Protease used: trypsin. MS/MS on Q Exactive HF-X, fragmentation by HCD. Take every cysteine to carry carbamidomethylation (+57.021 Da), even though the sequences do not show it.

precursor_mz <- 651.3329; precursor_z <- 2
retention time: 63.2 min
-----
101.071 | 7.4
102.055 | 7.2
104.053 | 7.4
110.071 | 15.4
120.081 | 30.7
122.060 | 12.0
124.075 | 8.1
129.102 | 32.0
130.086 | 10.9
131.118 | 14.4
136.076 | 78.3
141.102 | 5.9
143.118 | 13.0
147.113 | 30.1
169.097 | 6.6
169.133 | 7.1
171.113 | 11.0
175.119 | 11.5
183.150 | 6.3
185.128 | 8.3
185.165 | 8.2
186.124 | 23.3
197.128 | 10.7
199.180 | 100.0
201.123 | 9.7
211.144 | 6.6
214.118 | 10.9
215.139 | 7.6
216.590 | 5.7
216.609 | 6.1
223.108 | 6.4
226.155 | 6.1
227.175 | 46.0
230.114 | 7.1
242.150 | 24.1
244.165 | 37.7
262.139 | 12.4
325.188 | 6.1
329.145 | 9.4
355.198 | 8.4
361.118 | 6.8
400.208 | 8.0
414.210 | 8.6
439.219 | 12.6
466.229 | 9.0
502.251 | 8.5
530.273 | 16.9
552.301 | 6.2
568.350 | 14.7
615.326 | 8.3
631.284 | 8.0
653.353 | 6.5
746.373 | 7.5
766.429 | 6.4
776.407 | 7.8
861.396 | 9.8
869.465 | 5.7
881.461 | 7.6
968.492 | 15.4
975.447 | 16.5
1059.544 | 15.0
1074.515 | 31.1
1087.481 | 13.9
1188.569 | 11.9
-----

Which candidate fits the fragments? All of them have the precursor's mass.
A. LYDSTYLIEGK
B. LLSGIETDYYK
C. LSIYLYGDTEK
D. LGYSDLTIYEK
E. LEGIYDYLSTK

D, LGYSDLTIYEK. Matched b and y ion counts: 2 for A, 4 for B, 3 for C, 9 for D and 4 for E.

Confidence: 99%
Peaks accounted for: {"102.055": "immonium E", "129.102": "y1-18", "130.086": "y1-17", "136.076": "immonium Y", "143.118": "a2", "147.113": "y1", "171.113": "b2", "439.219": "y3", "552.301": "y4", "653.353": "y5", "766.429": "y6", "881.461": "y7", "968.492": "y8", "1188.569": "y10"}